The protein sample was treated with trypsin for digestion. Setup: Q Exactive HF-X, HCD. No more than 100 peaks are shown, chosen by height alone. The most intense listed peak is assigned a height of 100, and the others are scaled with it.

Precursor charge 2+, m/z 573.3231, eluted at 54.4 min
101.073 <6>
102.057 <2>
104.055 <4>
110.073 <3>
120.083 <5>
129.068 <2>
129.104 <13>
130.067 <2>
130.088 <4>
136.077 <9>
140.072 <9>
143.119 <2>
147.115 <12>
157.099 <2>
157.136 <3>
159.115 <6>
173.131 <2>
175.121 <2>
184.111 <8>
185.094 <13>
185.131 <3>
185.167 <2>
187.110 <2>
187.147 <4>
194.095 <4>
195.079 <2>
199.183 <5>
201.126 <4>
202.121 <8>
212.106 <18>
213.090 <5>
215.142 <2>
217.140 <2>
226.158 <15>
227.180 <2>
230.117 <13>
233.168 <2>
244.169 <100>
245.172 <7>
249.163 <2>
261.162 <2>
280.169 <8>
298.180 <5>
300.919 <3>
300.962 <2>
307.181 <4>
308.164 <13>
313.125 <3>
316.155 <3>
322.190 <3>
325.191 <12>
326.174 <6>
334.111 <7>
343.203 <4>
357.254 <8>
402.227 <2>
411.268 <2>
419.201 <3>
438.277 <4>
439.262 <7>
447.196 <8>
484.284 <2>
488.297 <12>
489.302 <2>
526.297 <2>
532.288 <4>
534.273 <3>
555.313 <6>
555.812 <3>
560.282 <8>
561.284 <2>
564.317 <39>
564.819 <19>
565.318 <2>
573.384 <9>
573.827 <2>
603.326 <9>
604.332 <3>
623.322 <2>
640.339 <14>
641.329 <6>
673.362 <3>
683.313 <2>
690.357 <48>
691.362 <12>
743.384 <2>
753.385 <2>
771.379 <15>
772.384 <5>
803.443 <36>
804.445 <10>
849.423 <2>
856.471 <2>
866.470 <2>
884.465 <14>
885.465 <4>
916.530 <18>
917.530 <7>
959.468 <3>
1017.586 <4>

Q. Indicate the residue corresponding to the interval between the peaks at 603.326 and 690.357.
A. Peak-to-peak difference 87.031; matches serine (S), residue mass 87.032.

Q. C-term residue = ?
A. Lysine, i.e. K.

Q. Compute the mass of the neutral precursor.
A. That works out to 1144.632 Da: (m/z − 1.00728) × 2.

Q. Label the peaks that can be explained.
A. 147.12 (y1), 244.17 (y2), 357.25 (y3), 488.30 (y4), 603.33 (y5), 690.36 (y6), 803.44 (y7), 402.23 (y7^2), 916.53 (y8), 1017.59 (y9), 230.12 (b2), 343.20 (b3), 129.10 (y1-H2O), 130.09 (y1-NH3), 226.16 (y2-H2O), 212.11 (b2-H2O), 213.09 (b2-NH3), 325.19 (b3-H2O), 326.17 (b3-NH3), 438.28 (b4-H2O), 439.26 (b4-NH3), 526.30 (b5-NH3), 640.34 (b6-H2O), 771.38 (b7-H2O), 884.47 (b8-H2O), 101.07 (a1), 202.12 (a2), 564.32 (p-H2O^2), 173.13 (internal LS-CO), 187.15 (internal TI-CO), 199.18 (internal IL-CO), 201.13 (internal LS), 215.14 (internal TI), 227.18 (internal IL), 316.16 (internal LSD), 334.11 (internal SDM), 447.20 (internal LSDM), 104.06 (immonium M), 245.17 (y2 13C), 489.30 (y4 13C), 564.82 (p-H2O^2 13C), 565.32 (p-H2O^2 13C2), 604.33 (y5 13C), 691.36 (y6 13C), 772.38 (b7-H2O 13C), 804.45 (y7 13C), 885.47 (b8-H2O 13C), 917.53 (y8 13C)

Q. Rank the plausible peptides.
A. {"QTILSDMLPK": "99%"}

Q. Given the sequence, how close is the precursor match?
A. Theoretical m/z 573.3154; mass error +13.5 ppm.

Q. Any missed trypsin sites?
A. Zero.

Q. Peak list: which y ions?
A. y1, y2, y3, y4, y5, y6, y7, y8 and y9.